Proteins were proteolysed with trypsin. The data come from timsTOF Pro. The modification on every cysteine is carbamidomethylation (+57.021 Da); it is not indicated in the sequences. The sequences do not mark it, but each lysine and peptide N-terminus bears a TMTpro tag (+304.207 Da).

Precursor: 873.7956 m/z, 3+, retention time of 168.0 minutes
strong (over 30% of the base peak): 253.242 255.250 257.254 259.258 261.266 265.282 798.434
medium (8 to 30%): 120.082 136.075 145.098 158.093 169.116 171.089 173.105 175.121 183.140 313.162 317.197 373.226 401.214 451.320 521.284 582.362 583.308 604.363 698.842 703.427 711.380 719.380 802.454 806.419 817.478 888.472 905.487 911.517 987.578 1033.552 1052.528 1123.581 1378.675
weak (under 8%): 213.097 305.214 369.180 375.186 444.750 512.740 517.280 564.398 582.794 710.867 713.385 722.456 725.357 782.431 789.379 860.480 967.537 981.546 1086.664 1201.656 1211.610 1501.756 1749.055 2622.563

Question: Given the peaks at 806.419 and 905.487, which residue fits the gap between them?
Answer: Here the gap is 99.068, a match for valine (V) with its residue mass of 99.068.

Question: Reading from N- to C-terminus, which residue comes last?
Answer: K (lysine).

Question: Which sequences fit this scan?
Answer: ESPTSVQMMTAQLLSEMK
How sure: 0.99

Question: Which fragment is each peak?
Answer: 451.32 = y1 +K, 582.36 = y2 +M, 798.43 = y4 +SE, 911.52 = y5 +L, 521.28 = b2 +ES, 719.38 = b4 +PT, 806.42 = b5 +S, 905.49 = b6 +V, 1033.55 = b7 +Q, 1378.68 = b10-H2O, 305.21 = intact tag
Further peaks fit a co-eluting peptide: DALVNAVVDPLSAYSSAVSSVPR, charge 3, m/z 874.47; its peaks: 604.36 = b3, 703.43 = b4, 987.58 = b7, 1052.53 = y10